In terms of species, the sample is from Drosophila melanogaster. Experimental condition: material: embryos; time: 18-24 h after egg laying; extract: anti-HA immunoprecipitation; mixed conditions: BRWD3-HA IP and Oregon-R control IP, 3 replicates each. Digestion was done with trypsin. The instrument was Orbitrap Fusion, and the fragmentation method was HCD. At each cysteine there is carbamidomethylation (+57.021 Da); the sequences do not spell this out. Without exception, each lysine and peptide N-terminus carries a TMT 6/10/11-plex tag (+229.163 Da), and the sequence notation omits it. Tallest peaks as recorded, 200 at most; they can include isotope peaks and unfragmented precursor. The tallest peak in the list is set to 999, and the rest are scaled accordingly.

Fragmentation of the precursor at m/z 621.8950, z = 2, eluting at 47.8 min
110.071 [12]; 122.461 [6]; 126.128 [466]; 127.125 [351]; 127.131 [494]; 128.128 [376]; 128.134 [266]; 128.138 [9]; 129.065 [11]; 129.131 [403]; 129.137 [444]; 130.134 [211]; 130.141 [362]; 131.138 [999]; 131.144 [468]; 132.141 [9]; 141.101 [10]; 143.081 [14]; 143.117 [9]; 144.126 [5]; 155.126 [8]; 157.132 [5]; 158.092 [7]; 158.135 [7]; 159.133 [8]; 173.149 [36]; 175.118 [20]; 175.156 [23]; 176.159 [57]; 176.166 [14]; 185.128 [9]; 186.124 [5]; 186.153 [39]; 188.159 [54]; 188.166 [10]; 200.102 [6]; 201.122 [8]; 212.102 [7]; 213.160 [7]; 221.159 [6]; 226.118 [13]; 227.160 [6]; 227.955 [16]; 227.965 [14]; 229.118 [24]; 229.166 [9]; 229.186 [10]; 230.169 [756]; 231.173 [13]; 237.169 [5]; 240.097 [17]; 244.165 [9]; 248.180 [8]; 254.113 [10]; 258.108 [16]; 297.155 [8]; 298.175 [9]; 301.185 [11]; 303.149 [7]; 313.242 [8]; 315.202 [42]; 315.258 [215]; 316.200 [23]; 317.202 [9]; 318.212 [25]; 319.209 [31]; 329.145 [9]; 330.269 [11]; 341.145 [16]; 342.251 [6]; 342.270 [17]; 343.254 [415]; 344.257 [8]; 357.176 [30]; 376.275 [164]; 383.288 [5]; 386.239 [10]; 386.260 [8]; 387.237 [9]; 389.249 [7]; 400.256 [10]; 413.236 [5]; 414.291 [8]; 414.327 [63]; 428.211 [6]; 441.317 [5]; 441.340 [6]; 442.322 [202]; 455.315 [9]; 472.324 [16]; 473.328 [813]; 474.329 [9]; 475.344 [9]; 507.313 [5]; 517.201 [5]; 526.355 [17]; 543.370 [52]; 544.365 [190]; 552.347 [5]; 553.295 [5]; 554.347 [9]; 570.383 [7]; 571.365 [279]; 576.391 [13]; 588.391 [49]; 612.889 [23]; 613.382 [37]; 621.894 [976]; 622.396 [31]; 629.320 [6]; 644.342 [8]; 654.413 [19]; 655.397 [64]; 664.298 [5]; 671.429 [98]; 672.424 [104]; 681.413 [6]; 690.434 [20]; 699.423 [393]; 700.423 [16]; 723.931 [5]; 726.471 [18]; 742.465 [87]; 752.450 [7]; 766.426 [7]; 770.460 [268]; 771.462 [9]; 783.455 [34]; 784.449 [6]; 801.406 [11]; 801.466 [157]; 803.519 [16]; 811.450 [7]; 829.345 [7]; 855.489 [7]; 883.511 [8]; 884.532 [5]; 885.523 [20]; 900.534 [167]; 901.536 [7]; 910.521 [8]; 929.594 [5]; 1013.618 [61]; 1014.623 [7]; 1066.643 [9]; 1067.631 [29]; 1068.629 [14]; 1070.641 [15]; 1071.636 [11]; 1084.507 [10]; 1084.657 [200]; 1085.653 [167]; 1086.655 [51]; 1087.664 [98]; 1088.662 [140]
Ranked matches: {"LVEQAPK": "99%"}
Elemental formula: C51[13C]8H101N11[15N]2O15
Precursor mass error: +0.4 ppm
Matched intensity: 85%
Cleavages seen: 6 of 6
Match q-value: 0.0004
Protein match: Filamin-A (cher, Q9VEN1)
Residues: 1228-1234
Taxon: Drosophila melanogaster
Interpreted peaks: reporter ion = 126.128; reporter ion = 127.125; reporter ion = 127.131; reporter ion = 128.128; reporter ion = 128.134; reporter ion = 128.138; reporter ion = 129.131; reporter ion = 129.137; reporter ion = 130.134; reporter ion = 130.141; reporter ion = 131.138; reporter ion = 131.144; reporter ion+i = 132.141; QA internal = 200.102; VE-CO internal = 201.122; VE internal = 229.118; whole tag = 230.169; whole tag+i = 231.173; EQ-H2O internal = 240.097; EQ internal = 258.108; QAP internal = 297.155; a1 = 315.258; EQA internal = 329.145; b1 = 343.254; b1+i = 344.257; VEQ internal = 357.176; y1 = 376.275; a2 = 414.327; VEQA internal = 428.211; b2 = 442.322; y2-H2O = 455.315; y2 = 473.328; y2+i = 474.329; y3-H2O = 526.355; a3 = 543.370; y3 = 544.365; b3 = 571.365; precursor-H2O^2 = 612.889; precursor-NH3^2 = 613.382; precursor^2 = 621.894; precursor^2+i = 622.396; y4-H2O = 654.413; y4-NH3 = 655.397; a4 = 671.429; y4 = 672.424; b4-H2O = 681.413; b4 = 699.423; b4+i = 700.423; a5 = 742.465; b5-H2O = 752.450; b5 = 770.460; b5+i = 771.462; y5-H2O = 783.455; y5 = 801.466; y6-NH3 = 883.511; y6 = 900.534; y6+i = 901.536